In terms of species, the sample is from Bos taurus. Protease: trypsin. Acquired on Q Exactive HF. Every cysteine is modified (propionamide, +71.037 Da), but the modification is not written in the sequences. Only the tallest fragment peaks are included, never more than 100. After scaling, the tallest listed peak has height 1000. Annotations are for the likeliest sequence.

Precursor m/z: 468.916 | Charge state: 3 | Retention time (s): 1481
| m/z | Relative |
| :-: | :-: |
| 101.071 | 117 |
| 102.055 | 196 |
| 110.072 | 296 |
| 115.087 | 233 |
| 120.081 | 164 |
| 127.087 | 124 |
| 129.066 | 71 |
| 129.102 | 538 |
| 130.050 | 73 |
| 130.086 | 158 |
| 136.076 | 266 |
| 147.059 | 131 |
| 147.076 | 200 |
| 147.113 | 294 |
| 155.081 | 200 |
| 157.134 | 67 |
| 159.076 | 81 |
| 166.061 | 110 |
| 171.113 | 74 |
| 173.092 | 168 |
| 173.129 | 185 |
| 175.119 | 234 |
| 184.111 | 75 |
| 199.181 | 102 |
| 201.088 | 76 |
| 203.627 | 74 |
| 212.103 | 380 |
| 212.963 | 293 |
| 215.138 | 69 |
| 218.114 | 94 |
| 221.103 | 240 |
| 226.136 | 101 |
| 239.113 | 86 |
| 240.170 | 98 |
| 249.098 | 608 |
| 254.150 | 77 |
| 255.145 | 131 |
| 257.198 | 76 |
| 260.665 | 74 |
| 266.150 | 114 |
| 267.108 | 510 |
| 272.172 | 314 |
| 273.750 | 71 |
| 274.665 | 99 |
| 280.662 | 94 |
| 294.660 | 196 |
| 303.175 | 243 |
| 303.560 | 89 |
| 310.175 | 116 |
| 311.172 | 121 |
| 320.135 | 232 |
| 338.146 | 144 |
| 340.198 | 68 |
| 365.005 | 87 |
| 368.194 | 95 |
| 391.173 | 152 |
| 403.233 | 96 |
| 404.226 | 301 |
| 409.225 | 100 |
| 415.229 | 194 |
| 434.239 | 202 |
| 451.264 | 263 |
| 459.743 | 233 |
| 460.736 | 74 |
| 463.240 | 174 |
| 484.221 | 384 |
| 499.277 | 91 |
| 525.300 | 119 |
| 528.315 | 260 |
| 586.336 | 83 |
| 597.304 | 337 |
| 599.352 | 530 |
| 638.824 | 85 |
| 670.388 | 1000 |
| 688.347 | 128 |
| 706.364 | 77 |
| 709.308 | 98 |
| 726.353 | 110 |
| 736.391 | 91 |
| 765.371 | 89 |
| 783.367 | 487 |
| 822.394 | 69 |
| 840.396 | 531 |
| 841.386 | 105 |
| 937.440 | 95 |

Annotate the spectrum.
{"y1 +K": 147.113, "y2 +Y": 310.175, "y3 +C": 484.221, "y4 +L": 597.304, "y5 +E": 726.353, "y6 +G": 783.367, "y7 +G": 840.396, "y8 +P": 937.440, "y11^2 +KPN": 638.824, "b2 +KK": 257.198, "b2^2": 129.102, "b7^2": 340.198, "y1-NH3": 130.086, "y2-NH3^2": 147.076, "y5-NH3": 709.308, "y6-H2O": 765.371, "y7-H2O": 822.394, "b2-NH3": 240.170, "b4-NH3": 451.264, "b4-NH3^2": 226.136, "b5-NH3^2": 274.665, "b6-NH3^2": 303.175, "p-NH3^3": 463.240, "int. PGG": 212.103, "immonium E": 102.055, "immonium Y": 136.076}

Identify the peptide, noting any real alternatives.
- KKPNPGGELCYK (very strong)

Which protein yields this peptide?
Tubulin tyrosine ligase like 12 (TTLL12, Q08E58), residues 100 to 111.

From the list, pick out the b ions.
b2 and b7.

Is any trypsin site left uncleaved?
1 skipped, after K1.

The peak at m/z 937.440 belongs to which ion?
What appears at m/z 937.440 is y8, namely the last 8 residues (PGGELCYK), charge 1+.